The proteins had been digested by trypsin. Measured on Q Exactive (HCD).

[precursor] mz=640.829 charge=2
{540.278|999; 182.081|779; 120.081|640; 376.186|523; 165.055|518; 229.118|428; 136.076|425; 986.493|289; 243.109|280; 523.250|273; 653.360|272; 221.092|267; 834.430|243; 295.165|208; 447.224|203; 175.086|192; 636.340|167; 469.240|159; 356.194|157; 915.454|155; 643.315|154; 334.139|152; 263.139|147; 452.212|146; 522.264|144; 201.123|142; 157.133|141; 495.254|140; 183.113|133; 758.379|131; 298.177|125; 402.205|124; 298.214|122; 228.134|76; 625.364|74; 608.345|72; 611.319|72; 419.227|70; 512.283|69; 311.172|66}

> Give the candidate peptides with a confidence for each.
LDFAPSLGNAIY
Certainty: 0.99

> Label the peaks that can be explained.
120.081 is Imm-F | 136.076 is Imm-Y | 182.081 is y1 | 201.123 is a2 | 229.118 is b2 | 243.109 is internal GNA | 295.165 is y2 | 298.177 is internal PSL | 334.139 is internal DFA | 356.194 is internal LGNA | 376.186 is b3 | 419.227 is a4 | 447.224 is b4 | 469.240 is internal PSLGN | 540.278 is internal PSLGNA | 834.430 is y8 | 915.454 is b9 | 986.493 is b10